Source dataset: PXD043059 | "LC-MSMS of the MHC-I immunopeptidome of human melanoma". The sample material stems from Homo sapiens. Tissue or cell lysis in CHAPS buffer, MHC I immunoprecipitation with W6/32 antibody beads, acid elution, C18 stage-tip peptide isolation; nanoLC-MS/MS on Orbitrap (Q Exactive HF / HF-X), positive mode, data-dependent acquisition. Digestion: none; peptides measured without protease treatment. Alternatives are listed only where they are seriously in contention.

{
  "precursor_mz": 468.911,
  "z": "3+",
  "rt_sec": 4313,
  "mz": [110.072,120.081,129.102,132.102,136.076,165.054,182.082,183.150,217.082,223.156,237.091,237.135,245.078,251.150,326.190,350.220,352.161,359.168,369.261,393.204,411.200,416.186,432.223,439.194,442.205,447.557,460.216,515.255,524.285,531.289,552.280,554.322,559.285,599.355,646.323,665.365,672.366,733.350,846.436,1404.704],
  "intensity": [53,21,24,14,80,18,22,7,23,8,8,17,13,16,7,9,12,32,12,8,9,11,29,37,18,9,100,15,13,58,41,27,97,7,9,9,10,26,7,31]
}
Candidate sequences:
1. RSDTVLSDVHLY (confidence 99%)
Share of listed intensity explained: 72%
Bond coverage: 8 of 11
Protein: Methyltransferase-like protein 22 (METTL22, Q9BUU2)
Location: 16-27
Organism: Homo sapiens
Observed mass: 1403.711 Da
Peak identities:
  110.072 immonium H
  136.076 immonium Y
  182.082 y1
  217.082 int. DT
  223.156 int. HL-CO
  237.135 int. VH
  251.150 int. HL
  350.220 int. VHL
  352.161 int. DVH
  359.168 b3
  432.223 y3
  439.194 int. SDVH
  442.205 b4-H2O
  460.216 b4
  531.289 y4
  559.285 b5
  646.323 y5
  672.366 b6
  733.350 y6
  846.436 y7
  1404.704 p